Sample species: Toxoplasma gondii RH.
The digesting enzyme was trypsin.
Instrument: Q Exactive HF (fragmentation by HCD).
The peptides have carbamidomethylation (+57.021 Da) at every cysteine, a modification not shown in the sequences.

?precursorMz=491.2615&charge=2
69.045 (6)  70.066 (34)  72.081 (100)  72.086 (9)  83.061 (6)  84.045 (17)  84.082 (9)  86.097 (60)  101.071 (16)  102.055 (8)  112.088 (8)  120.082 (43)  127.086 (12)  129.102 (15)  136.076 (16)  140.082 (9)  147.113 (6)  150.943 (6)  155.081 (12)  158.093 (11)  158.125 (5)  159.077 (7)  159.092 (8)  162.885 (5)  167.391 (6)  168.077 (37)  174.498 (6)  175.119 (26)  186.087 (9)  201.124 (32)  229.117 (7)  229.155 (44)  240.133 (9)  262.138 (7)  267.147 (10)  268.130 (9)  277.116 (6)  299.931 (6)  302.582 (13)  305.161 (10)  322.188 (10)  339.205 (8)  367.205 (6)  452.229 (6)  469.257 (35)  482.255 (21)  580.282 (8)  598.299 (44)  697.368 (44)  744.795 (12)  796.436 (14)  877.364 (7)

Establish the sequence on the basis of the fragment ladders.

Charge 2+ and m/z 491.2615 put the neutral mass of the precursor at 980.508 Da.

y-ion ladder, read starting at the C-terminus, from H2O plus a proton (19.018):
y1 175.119: +156.101 = R
y2 322.188: +147.069 = F
y3 469.257: +147.069 = F
y4 598.299: +129.042 = E
y5 697.368: +99.069 = V
y6 796.436: +99.068 = V
MH+ exceeds the last y ion by 185.08, corresponding to possibly A + N, or G + Q (order not shown)

Together the steps give {185.08}VVEFFR, with each open stretch written as its mass.

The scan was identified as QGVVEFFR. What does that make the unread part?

185.08: QG, 185.080 by calculation
Peptide mass: 980.508 Da (calculated).

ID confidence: very high
Annotated peaks: 175.119 -> y1 +R; 322.188 -> y2 +F; 469.257 -> y3 +F; 598.299 -> y4 +E; 697.368 -> y5 +V; 796.436 -> y6 +V; 186.087 -> b2 +QG; 305.161 -> y2-NH3; 452.229 -> y3-NH3; 168.077 -> b2-H2O; 267.147 -> b3-H2O; 268.130 -> b3-NH3; 101.071 -> a1; 158.093 -> a2; 482.255 -> precursor-H2O++; 201.124 -> int(VE-CO); 229.117 -> int(VE); 277.116 -> int(EF); 72.081 -> imm(V); 84.045 -> imm(E-H2O); 102.055 -> imm(E); 112.088 -> imm(R-NH3); 120.082 -> imm(F)